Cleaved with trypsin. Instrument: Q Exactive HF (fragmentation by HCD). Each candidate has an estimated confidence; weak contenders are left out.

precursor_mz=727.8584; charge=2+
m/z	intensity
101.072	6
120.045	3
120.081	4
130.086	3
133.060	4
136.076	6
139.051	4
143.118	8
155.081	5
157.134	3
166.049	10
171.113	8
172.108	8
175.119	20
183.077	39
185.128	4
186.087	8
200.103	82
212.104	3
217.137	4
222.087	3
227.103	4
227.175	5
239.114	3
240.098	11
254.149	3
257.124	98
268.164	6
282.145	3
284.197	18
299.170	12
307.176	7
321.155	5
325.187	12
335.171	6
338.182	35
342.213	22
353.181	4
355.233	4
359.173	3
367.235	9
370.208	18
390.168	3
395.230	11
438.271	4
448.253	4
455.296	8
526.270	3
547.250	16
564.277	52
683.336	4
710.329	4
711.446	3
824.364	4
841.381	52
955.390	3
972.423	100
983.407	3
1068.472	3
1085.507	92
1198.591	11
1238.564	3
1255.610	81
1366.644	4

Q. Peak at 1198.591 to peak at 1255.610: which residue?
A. Peak-to-peak difference 57.019; matches glycine (G), residue mass 57.021.

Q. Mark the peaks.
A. y1 175.119, y2 338.182, y4 564.277, y6 841.381, y7 972.423, y8 1085.507, y9 1198.591, y10 1255.610, b2 200.103, b3 257.124, b4 370.208, y2-NH3 321.155, y4-NH3 547.250, y6-NH3 824.364, y7-NH3 955.390, y8-NH3 1068.472, y11-NH3 1366.644, y11-H2O^2 683.336, b2-NH3 183.077, b3-H2O 239.114, b3-NH3 240.098, b4-NH3 353.181, a2 172.108, a4 342.213, GL-CO internal 143.118, GL internal 171.113, QG internal 186.087, PE internal 227.103, LL internal 227.175, GLL internal 284.197, QGL internal 299.170, LMN internal 359.173, YPE internal 390.168, immonium Q 101.072, immonium Y 136.076

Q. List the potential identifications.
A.
1. AQGLLMNYPEYR: very high, 99%